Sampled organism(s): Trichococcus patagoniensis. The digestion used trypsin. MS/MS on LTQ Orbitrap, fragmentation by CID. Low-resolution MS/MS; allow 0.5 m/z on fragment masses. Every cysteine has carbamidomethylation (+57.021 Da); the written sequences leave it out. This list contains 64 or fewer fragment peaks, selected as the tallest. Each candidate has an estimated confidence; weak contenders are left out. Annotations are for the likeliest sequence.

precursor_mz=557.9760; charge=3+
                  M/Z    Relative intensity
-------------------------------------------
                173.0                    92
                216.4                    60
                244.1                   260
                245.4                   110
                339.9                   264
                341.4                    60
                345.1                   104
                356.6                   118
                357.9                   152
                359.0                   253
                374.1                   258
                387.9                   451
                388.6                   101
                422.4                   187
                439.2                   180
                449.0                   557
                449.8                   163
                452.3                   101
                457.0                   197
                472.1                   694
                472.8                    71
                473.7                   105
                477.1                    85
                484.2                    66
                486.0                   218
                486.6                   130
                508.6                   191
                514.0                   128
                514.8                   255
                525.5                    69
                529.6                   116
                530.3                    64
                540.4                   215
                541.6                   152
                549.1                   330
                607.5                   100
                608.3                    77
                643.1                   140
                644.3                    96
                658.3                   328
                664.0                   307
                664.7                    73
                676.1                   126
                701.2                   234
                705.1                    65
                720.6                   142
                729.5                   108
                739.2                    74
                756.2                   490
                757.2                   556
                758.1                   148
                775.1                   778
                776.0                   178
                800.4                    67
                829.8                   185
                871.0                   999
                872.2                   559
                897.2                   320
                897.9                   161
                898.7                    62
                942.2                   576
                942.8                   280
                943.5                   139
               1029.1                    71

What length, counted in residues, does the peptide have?
Residues: 16.

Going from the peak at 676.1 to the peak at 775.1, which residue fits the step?
They sit 99.0 apart, and that matches valine (V) (residue mass 99.1).

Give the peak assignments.
173.0 (y3^2) | 345.1 (y3) | 387.9 (b7^2) | 449.0 (y9^2) | 477.1 (b9-H2O^2) | 486.0 (b9^2) | 514.8 (b10^2) | 607.5 (b12^2) | 664.0 (b13^2) | 676.1 (b6) | 701.2 (y7) | 720.6 (b14^2) | 757.2 (y14^2) | 775.1 (b7) | 776.0 (b7+i) | 800.4 (y8) | 897.2 (y9)

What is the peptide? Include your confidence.
TGKIM[+15.9949]EVPVGDALIGR
Conf.: 99%

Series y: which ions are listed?
y3, y7, y8, y9 and y14.